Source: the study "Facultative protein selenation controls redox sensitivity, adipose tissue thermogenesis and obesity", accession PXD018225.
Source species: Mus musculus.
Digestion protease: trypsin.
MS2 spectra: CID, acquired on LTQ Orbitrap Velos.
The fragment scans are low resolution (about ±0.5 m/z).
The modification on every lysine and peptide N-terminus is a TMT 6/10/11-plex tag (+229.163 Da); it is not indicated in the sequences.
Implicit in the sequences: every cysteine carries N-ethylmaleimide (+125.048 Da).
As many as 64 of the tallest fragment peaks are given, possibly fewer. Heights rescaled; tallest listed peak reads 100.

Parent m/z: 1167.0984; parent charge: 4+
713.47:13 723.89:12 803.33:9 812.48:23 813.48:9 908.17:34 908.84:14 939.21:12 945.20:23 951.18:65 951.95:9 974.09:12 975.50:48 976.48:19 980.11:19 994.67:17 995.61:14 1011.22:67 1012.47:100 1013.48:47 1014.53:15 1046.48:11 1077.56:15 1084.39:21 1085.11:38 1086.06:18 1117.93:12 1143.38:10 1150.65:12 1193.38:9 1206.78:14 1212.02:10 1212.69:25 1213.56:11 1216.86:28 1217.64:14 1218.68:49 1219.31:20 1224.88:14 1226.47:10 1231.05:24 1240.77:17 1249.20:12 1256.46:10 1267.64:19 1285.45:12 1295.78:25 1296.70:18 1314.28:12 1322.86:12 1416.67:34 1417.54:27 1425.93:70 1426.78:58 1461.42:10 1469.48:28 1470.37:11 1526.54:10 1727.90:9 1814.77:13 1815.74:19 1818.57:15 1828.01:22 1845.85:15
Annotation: b8 1012.47 | y21²⁺ 1425.93 | y14²⁺ 1011.22 | y21³⁺ 951.18 | y27³⁺ 1218.68 | y7 975.50 | b8 13C 1013.48 | b14²⁺ 908.17 | y22²⁺ 1469.48 | y17²⁺ 1216.86 | y19²⁺ 1295.78 | b6 812.48 | y7 13C 976.48 | y18²⁺ 1267.64 | y22³⁺ 980.11 | b28²⁺ 1845.85 | b14 1814.77 | b5 713.47 | b20²⁺ 1249.20 | b21²⁺ 1322.86 | y23²⁺ 1526.54 | y5-H2O 803.33 | b13 1727.90 | b6 13C 813.48
Candidate: QGANIVSLPECFNSPYGTTYFPDYAEKIPGESTQK at M+1, 85%; else none of these, 15%
PTMs: only the fixed ones | Formula: C203[13C]12H322N45[15N]3O65S | Stretches of unproven order: Q1-I5, S7-L8, P9-F12, P15-Y16, T19-Y20, P22-I28, P29-K35